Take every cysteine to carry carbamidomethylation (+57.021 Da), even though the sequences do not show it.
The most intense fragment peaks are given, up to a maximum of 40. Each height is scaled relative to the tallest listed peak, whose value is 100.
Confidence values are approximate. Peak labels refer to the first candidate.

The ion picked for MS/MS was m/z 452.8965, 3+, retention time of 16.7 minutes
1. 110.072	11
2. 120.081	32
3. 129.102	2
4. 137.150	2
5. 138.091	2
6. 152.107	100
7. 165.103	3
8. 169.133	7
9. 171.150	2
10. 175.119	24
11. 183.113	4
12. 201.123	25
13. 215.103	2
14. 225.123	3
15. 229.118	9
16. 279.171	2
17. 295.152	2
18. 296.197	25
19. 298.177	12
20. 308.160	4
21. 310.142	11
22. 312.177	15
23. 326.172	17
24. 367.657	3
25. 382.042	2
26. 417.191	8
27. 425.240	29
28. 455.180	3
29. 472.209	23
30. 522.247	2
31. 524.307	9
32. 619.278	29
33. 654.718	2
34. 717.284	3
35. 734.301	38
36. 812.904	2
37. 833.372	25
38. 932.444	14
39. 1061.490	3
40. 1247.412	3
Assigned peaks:
175.119  y1 +R
312.177  y2 +H
472.209  y3 +C
619.278  y4 +F
310.142  y4(2+)
734.301  y5 +D
367.657  y5(2+)
833.372  y6 +V
417.191  y6(2+)
932.444  y7 +V
1061.490  y8 +E
296.197  b2 +VK[Crotonyl]
425.240  b3 +E
524.307  b4 +V
295.152  y2-NH3
455.180  y3-NH3
717.284  y5-NH3
279.171  b2-NH3
201.123  internal-EV-CO
215.103  internal-VD
229.118  internal-EV
298.177  internal-K[Crotonyl]E-CO
308.160  internal-K[Crotonyl]E-H2O
326.172  internal-K[Crotonyl]E
110.072  H immonium
120.081  F immonium
Matches:
#1 VK[Crotonyl]EVVDFCHR, high, 99%
Monoisotopic mass: 1355.6656 Da | Precursor error: +1.5 ppm | Explained intensity: 73% | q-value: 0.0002 | Protein: D-tagatose-1,6-bisphosphate aldolase subunit GatY (gatY, Q8X4R2) | Protein's organism: Escherichia coli | Neutral mass: 1355.668 Da | Order taken from the database: V1-K2

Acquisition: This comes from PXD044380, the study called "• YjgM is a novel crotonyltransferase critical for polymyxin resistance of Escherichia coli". The origin of the sample is Escherichia coli. Protein cleavage by trypsin. These are HCD spectra acquired on Q Exactive.